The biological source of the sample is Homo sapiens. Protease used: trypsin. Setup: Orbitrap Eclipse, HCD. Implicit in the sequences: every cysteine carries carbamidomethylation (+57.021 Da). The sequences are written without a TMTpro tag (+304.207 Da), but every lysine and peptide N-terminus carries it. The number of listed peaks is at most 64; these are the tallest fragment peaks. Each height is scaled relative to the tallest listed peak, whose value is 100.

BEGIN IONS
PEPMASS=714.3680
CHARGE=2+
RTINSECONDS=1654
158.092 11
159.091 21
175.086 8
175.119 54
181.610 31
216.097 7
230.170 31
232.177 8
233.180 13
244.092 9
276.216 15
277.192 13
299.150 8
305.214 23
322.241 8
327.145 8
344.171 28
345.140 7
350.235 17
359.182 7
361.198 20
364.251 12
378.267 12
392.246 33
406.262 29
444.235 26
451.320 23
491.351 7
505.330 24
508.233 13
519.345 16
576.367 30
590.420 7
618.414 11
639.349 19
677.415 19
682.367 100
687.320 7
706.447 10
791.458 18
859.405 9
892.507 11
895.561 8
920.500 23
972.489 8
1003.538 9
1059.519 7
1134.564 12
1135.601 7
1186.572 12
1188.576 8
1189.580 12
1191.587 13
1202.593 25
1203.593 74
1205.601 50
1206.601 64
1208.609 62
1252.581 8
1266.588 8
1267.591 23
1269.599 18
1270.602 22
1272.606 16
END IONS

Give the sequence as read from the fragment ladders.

At charge 2+, a precursor m/z of 714.3680 gives a neutral mass of 1426.721 Da.

We read the y series from the C-terminus, starting from water plus a proton (19.018):
y1 175.119: +156.101 = R
y2 361.198: +186.079 = W
y3 508.233: +147.035 = M(+15.99)
Between the last y ion and the whole peptide (MH+): 919.50 = a gap (residues unknown)

b series | from N-terminus | start H+ (1.007):
b1 392.246: +391.239 = S with the terminal +304.21
b2 505.330: +113.084 = L/I
b3 576.367: +71.037 = A
b4 677.415: +101.048 = T
b5 791.458: +114.043 = N
b6 920.500: +129.042 = E
Beyond the last b ion, up to the whole peptide (MH+, less water): 489.22 = a gap (residues unknown)

The matched peptide reads SLATNEM(ox)WR and has a calculated mass of 1426.720 Da. The masses do not tell L from I, so that choice is not read from the ladders.

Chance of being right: 0.99
What each peak is: y1 (175.12); y2 (361.20); y3 (508.23); b1 (392.25); b2 (505.33); b3 (576.37); b4 (677.42); b5 (791.46); b6 (920.50); y1-NH3 (158.09); y2-NH3 (344.17); y3-CH4SO (444.24); y5-CH4SO (687.32); y7-CH4SO (859.41); y8-CH4SO (972.49); b7-CH4SO (1003.54); a1 (364.25); a6 (892.51); p-CH4SO++ (682.37); int TNE (345.14); W immonium (159.09); cleaved tag (305.21)